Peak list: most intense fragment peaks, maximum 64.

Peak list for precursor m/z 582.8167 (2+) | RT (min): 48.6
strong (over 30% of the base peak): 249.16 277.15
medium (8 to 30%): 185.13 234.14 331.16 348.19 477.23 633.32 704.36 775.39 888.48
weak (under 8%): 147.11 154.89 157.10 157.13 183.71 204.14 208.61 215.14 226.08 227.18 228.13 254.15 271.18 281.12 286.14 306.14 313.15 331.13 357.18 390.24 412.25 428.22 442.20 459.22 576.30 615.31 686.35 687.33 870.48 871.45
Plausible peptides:
#1 IYIEANSGAVK	0.30
#2 IYIAENSGAVK	0.05
What each peak is under the best match: 147.11 y1+ | 228.13 internal GAV | 249.16 a2+ | 277.15 b2+ | 390.24 b3+ | 428.22 internal IEAN | 477.23 internal YIEA | 686.35 b6-H2O+ | 704.36 b6+ | 775.39 y8+ | 871.45 y9-NH3+ | 888.48 y9+

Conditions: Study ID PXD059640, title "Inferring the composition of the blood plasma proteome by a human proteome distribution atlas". Source species: Homo sapiens. Proteolytic enzyme: trypsin. Recorded with HCD fragmentation (instrument: Q Exactive).